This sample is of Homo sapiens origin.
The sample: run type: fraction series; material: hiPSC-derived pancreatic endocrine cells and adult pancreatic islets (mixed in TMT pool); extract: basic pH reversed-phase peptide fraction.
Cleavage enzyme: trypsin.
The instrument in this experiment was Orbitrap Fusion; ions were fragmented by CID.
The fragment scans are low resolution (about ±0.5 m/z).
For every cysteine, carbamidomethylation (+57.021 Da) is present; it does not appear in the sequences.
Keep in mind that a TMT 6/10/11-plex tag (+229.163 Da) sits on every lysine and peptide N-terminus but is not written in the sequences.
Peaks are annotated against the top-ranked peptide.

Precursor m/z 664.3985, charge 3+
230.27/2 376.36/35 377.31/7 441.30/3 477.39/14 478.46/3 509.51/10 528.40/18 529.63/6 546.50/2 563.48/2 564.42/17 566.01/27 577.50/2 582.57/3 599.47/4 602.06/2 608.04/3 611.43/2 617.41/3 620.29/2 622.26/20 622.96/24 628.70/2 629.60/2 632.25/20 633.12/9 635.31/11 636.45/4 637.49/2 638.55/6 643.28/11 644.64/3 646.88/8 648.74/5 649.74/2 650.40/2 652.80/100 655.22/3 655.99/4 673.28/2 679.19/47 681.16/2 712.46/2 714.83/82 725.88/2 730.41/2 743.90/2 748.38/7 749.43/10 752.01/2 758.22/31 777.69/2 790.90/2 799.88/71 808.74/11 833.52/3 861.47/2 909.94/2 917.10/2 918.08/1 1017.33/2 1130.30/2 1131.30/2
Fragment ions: 376.36: y1, 477.39: y2, 564.42: y3, 635.31: y4, 509.51: b8²⁺, 566.01: b9²⁺, 622.26: b10²⁺, 679.19: b11²⁺, 714.83: b12²⁺, 758.22: b13²⁺, 808.74: b14²⁺, 617.41: y4-H2O, 799.88: b14-H2O²⁺, 377.31: y1 M+1, 478.46: y2 M+1, 636.45: y4 M+1
Best hit: TVATASQEIIIASTK
Posterior probability: 0.90
Formula: C82[13C]8H157N19[15N]2O28
Explained intensity: 57%
Bond coverage: 7 of 14
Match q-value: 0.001
From protein: Nuclear factor of activated T-cells, cytoplasmic 3 (NFATC3, Q12968)
Residues: 505-519
Protein's organism: Homo sapiens
Neutral mass: 1990.174 Da